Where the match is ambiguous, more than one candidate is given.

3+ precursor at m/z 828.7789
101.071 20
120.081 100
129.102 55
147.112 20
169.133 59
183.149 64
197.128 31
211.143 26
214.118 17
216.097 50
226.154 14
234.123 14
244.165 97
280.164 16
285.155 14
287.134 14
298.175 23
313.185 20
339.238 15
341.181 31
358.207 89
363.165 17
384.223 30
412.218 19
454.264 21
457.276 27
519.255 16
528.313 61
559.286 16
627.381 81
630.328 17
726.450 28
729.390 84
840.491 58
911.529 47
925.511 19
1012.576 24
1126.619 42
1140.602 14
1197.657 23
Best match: PIKDFQPVTNFANTANVVAVNPK, 99%
Mods: none; Precursor error: -1.0 ppm; Explained intensity: 98%; Source protein: Tripartite tricarboxylate transporter family receptor (L490_3873, A0ABR4RAC9); Protein positions: 115-137; Specificity: one end was not made by the enzyme; Order not shown by the fragments: P1-I2, F5-Q6, P7-V8, T9-N10
Peak assignments:
101.071,imm. Q
120.081,imm. F
129.102,y1-H2O
147.112,y1
169.133,PV-CO internal
183.149,a2
197.128,PV internal
211.143,b2
214.118,NV internal
216.097,TN internal
226.154,y2-H2O
244.165,y2
280.164,PVT-H2O internal
285.155,ANV internal
287.134,ANT internal
298.175,PVT internal
313.185,NVV internal
339.238,b3
341.181,y3-NH3
358.207,y3
363.165,TNF internal
384.223,ANVV internal
412.218,PVTN internal
454.264,b4
457.276,y4
519.255,KDFQ internal
528.313,y5
559.286,PVTNF internal
627.381,y6
726.450,y7
729.390,b6
840.491,y8
911.529,y9
925.511,b8
1012.576,y10
1126.619,y11
1140.602,b10
1197.657,y12

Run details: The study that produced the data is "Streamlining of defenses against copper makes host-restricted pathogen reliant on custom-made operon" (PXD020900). Origin (species): Bordetella bronchiseptica. French press lysis; ultracentrifugation into soluble and insoluble fractions; short SDS-PAGE stacking, one gel slice per sample, in-gel trypsin digestion; nanoLC C18 500 mm, 170 min gradient; Q Exactive HCD top-15 DDA. The sample: material: cells; medium: Stainer-Scholte medium. Cleaved with trypsin. The measurements were made on Q Exactive.